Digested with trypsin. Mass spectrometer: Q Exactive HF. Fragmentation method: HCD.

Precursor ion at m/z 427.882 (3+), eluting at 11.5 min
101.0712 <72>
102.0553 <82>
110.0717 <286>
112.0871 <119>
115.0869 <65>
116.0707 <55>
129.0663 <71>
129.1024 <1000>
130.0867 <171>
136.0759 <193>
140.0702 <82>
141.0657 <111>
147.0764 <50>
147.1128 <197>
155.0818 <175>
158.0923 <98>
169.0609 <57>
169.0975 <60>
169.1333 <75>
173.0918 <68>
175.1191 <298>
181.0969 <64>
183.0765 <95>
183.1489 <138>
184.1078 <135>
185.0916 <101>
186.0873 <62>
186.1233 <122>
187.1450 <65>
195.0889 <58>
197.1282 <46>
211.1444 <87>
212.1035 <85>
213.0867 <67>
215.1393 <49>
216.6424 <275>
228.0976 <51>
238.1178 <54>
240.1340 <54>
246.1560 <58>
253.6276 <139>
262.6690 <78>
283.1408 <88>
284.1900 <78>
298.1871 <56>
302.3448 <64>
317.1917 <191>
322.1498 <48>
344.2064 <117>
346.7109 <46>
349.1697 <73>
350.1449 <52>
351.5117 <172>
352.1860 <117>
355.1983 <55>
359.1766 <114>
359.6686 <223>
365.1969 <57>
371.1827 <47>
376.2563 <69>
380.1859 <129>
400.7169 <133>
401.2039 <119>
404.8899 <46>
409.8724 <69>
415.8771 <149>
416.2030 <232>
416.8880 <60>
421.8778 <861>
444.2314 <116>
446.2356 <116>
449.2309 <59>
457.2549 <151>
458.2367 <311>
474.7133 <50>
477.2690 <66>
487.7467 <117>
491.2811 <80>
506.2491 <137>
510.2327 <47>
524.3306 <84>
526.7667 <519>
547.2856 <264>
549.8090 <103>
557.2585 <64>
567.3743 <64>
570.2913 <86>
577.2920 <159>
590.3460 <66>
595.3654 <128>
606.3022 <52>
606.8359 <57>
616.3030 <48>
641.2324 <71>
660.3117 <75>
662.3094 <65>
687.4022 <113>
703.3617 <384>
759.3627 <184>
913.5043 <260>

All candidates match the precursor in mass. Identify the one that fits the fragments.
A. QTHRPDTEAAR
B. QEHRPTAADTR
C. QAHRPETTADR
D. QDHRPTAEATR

Best fit: A
Number of matched b and y ions: 11 for A, 3 for B, 3 for C and 3 for D.

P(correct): 99%
Peak annotations: a1 101.0712 | immonium E 102.0553 | immonium H 110.0717 | immonium R-NH3 112.0871 | y1-NH3 158.0923 | y1 175.1191 | b2-H2O 212.1035 | b2-NH3 213.0867 | y2 246.1560 | b4-NH3^2 253.6276 | y3 317.1917 | b3-NH3 350.1449 | y9^3 351.5117 | b6-H2O^2 359.1766 | b6-NH3^2 359.6686 | y7-H2O^2 371.1827 | y7^2 380.1859 | precursor-H2O^3 421.8778 | y4 446.2356 | y8-H2O^2 449.2309 | y8^2 458.2367 | b8-NH3^2 474.7133 | b4-NH3 506.2491 | b9-NH3^2 510.2327 | y9^2 526.7667 | y5 547.2856 | y10^2 577.2920 | y6 662.3094 | y7 759.3627
Likely also present: ANGKPLPEKSDK, 3+, precursor 428.57. Ions: y1 147.1128 | b2 186.0873 | y3 349.1697 | y4 477.2690 | y6 703.3617 | y8 913.5043